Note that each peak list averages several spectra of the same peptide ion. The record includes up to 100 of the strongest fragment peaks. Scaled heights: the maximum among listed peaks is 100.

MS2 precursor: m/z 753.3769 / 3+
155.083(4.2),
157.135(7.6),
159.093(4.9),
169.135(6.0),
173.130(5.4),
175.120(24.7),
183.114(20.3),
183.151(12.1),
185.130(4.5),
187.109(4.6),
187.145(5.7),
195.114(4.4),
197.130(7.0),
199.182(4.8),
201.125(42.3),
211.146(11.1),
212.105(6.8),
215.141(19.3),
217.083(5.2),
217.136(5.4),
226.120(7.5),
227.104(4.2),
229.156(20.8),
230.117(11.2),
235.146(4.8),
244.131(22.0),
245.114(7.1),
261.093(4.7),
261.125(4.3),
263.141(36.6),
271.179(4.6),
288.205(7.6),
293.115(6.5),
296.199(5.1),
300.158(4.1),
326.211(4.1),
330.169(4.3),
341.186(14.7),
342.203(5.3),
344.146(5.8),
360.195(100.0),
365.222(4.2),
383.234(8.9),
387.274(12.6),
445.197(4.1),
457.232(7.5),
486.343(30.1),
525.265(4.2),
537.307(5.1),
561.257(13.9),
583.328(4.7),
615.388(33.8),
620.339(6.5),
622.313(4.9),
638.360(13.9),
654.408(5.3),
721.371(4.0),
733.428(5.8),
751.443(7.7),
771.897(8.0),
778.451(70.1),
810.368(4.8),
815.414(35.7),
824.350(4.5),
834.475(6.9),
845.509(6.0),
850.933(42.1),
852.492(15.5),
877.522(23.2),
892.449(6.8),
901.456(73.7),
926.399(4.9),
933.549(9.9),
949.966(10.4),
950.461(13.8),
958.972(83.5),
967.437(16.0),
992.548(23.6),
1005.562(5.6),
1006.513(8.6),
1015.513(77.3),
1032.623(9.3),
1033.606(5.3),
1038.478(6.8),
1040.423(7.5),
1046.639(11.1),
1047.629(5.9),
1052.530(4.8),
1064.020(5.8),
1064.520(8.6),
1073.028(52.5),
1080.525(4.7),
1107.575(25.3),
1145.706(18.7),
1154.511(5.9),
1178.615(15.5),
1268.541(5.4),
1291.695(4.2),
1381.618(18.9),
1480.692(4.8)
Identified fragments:
- y1 +R, 175.120
- y2 +L, 288.205
- y3 +V, 387.274
- y4 +V, 486.343
- y5 +E, 615.388
- y6 +Y, 778.451
- y7 +V, 877.522
- y8 +D, 992.548
- y12^2, 721.371
- y13^2 +T, 771.897
- y14^2 +S, 815.414
- y15^2 +A, 850.933
- y16^2 +T, 901.456
- y17^2 +D, 958.972
- y18^2 +L, 1015.513
- y19^2 +D, 1073.028
- b3 +LDL, 342.203
- b4 +D, 457.232
- b13, 1381.618
- b14 +V, 1480.692
- y2-17, 271.179
- y16-18^2, 892.449
- y17-18^2, 949.966
- y17-17^2, 950.461
- y18-18^2, 1006.513
- y19-18^2, 1064.020
- y19-17^2, 1064.520
- a2, 201.125
- LA-28 internal, 157.135
- LA internal, 185.130
- TQ-18 internal, 212.105
- DT internal, 217.083
- TQ internal, 230.117
- VY-28 internal, 235.146
- VY internal, 263.141
- YE internal, 293.115
- LDT internal, 330.169
- DLD internal, 344.146
- DLDT internal, 445.197
Hits:
* LDLDTASTQLADDVYEVVLR + a sodium ion in place of a proton (+21.982 Da) (site open) (firm, 99%)

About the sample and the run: Origin (species): Escherichia coli. MS2 fragmentation method: HCD.